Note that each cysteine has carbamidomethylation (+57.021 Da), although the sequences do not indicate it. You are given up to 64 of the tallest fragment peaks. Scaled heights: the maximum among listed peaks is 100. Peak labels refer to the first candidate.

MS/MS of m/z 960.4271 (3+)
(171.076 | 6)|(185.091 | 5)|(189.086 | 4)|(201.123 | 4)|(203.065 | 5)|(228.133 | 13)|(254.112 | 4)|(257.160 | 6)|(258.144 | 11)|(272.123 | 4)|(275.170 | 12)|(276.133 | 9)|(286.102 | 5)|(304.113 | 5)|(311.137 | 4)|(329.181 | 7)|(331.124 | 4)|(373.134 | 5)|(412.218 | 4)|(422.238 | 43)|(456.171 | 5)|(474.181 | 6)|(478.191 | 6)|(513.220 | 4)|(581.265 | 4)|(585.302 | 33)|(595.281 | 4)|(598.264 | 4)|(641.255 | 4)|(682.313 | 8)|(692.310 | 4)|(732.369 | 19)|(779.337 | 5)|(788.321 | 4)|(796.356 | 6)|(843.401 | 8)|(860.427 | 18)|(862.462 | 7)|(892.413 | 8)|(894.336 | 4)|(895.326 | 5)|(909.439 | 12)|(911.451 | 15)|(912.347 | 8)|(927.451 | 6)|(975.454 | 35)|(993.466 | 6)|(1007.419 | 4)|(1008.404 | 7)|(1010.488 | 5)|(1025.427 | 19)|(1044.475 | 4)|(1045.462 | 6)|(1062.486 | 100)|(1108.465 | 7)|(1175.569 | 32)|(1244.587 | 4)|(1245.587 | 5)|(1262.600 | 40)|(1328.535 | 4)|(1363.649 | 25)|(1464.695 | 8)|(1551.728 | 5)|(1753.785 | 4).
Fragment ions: {"TS-H2O internal": 171.076, "TS internal": 189.086, "SL internal": 201.123, "SD internal": 203.065, "b2": 228.133, "y2-H2O": 257.160, "y2-NH3": 258.144, "y2": 275.170, "QF internal": 276.133, "TSD-H2O internal": 286.102, "TSD internal": 304.113, "FY internal": 311.137, "b3": 329.181, "SDQ internal": 331.124, "b4-H2O": 412.218, "y3": 422.238, "SDQF internal": 478.191, "y4": 585.302, "y5": 732.369, "y6-NH3": 843.401, "y6": 860.427, "b8-H2O": 894.336, "b8": 912.347, "b9-H3PO4": 927.451, "y7": 975.454, "b9-H2O": 1007.419, "b9-NH3": 1008.404, "b9": 1025.427, "y8-H2O": 1044.475, "y8-NH3": 1045.462, "y8": 1062.486, "b10-H2O": 1108.465, "y9": 1175.569, "y10-H2O": 1244.587, "y10-H2O M+1": 1245.587, "y10": 1262.600, "b12": 1328.535, "y11": 1363.649, "y12": 1464.695, "y13": 1551.728, "y15": 1753.785}
Best hit: LNTTS[Phospho]NSNLTSDSTTSLSDQFYFQK - tentative, 50%; else LNTT[Phospho]SNSNLTSDSTTSLSDQFYFQK - speculative, 25%; else LNTTSNS[Phospho]NLTSDSTTSLSDQFYFQK - speculative, 20%
Same sequence; the site is what is uncertain.
Observed mass: 2878.259 Da

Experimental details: Species in the dataset: Saccharomyces cerevisiae and Homo sapiens. Experimental condition: extract: phosphopeptides (Fe(III)-IMAC enrichment). What were the spectra measured on? Orbitrap Fusion Lumos.